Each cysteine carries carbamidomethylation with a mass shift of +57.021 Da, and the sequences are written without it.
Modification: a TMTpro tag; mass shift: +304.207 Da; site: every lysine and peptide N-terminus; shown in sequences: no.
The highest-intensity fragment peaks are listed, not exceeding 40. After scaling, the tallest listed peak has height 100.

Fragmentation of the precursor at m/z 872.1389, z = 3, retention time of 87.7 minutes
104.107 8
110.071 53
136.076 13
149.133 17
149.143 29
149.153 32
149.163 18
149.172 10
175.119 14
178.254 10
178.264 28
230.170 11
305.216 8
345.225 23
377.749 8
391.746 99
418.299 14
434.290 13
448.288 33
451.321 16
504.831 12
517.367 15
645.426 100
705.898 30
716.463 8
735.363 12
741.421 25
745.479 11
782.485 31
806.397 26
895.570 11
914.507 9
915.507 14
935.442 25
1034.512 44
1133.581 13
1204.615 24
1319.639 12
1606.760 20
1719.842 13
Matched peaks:
y1 +R: 175.12
y3 +AV: 345.23
y7: 735.36
y8 +A: 806.40
y9 +E: 935.44
y10 +V: 1034.51
y11 +V: 1133.58
y12 +A: 1204.62
y13 +D: 1319.64
y16 +GTE: 1606.76
y17 +L: 1719.84
b1 +L: 418.30
b2 +V: 517.37
b3 +Q: 645.43
b4 +H: 782.49
b4++: 391.75
b5 +I: 895.57
b5++: 448.29
b6++ +L: 504.83
b10++: 705.90
b11++ +A: 741.42
imm(H): 110.07
tag ion: 305.22
Proposed sequence: LVQHILGTEDAVVEATSSDAVR
Match probability: 0.99
Bond coverage: 15 of 21 | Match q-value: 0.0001 | Organism: Mus musculus | Measured neutral mass: 2613.395 Da

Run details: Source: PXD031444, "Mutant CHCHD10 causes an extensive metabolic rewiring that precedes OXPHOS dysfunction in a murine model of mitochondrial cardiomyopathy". The sample under study is from Mus musculus. Experimental condition: material: heart. Protease: trypsin. Precursors were fragmented using HCD; instrument: Orbitrap Fusion Lumos.